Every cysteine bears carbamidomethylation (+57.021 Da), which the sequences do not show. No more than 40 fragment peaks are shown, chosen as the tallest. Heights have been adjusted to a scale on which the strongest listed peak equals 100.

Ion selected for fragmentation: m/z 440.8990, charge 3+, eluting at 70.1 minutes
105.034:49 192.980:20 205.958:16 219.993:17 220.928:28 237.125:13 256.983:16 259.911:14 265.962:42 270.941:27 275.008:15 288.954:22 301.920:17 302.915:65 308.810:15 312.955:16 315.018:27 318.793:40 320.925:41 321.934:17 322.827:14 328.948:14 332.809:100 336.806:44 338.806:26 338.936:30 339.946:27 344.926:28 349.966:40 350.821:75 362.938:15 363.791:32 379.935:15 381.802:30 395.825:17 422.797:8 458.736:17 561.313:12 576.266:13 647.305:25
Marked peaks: 576.266 [y5], 647.305 [y6], 561.313 [b5]
Proposed sequence: KTLMSLAENDAK
How sure: 0.90
PTMs: none
Elemental formula: C55H97N15O20S
Calculated mass: 1319.6755 Da
Intensity explained: 5%
Backbone bonds with an ion: 3 of 11
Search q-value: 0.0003
Protein match: ATP-dependent DEAD/H RNA helicase, putative (Tc00.1047053506691.14, Q4D976)
Residues: 221-232
Stretches of unproven order: K1-S5, E8-K12

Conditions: Species listed for the study: Leishmania tarentolae and Trypanosoma cruzi strain CL Brener. Proteolysis was carried out with trypsin. The spectra were recorded on Q Exactive.